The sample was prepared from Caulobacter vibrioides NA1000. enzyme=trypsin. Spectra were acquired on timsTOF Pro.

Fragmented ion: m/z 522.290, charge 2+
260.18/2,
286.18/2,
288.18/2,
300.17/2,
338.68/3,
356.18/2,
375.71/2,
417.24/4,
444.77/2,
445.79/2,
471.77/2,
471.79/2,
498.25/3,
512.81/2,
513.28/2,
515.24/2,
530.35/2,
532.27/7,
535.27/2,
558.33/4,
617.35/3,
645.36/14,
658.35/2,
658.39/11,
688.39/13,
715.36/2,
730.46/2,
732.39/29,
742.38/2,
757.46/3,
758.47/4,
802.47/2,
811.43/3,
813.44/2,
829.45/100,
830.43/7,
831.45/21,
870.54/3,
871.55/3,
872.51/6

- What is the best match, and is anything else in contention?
  1. TLPSLDELR - almost certain

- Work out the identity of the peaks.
  417.24 (y3 +ELR); 532.27 (y4 +D); 645.36 (y5 +L); 732.39 (y6 +S); 829.45 (y7 +P); 471.77 (y8 2+ +L); 515.24 (y4-NH3); 715.36 (y6-NH3); 811.43 (y7-H2O); 513.28 (precursor-H2O 2+)

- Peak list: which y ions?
  y3, y4, y5, y6, y7 and y8.